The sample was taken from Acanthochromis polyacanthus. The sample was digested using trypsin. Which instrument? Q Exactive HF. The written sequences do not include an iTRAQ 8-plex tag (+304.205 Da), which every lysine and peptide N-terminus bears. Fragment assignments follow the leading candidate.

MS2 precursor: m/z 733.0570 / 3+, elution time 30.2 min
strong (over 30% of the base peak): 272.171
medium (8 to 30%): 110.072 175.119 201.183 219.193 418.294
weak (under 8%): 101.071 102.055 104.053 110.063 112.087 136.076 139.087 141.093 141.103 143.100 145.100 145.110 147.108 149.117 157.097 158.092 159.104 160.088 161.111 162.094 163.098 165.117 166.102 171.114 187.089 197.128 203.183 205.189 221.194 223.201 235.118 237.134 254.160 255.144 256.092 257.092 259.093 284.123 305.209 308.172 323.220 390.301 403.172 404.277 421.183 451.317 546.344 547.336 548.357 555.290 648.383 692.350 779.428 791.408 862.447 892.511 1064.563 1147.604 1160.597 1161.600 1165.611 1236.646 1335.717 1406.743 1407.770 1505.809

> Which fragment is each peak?
m/z 102.055: imm E
m/z 104.053: imm M
m/z 110.072: imm H
m/z 112.087: imm R-NH3
m/z 158.092: y1-NH3
m/z 171.114: internal-LG
m/z 175.119: y1
m/z 235.118: internal-HP
m/z 237.134: internal-VH
m/z 254.160: y2-H2O
m/z 255.144: y2-NH3
m/z 272.171: y2
m/z 284.123: internal-PAD
m/z 308.172: internal-AVH
m/z 390.301: a1
m/z 418.294: b1
m/z 421.183: internal-HPAD
m/z 547.336: b2
m/z 555.290: y5
m/z 648.383: b3
m/z 692.350: y6
m/z 779.428: b4
m/z 791.408: y7
m/z 862.447: y8
m/z 892.511: b5
m/z 1064.563: b7
m/z 1147.604: b8-H2O
m/z 1165.611: b8
m/z 1236.646: b9
m/z 1335.717: b10
m/z 1406.743: b11
m/z 1505.809: b12

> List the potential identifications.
{"IETMLGDTAVAVHPADPR": "99%"}

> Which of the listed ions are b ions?
b1, b2, b3, b4, b5, b7, b8, b9, b10, b11 and b12.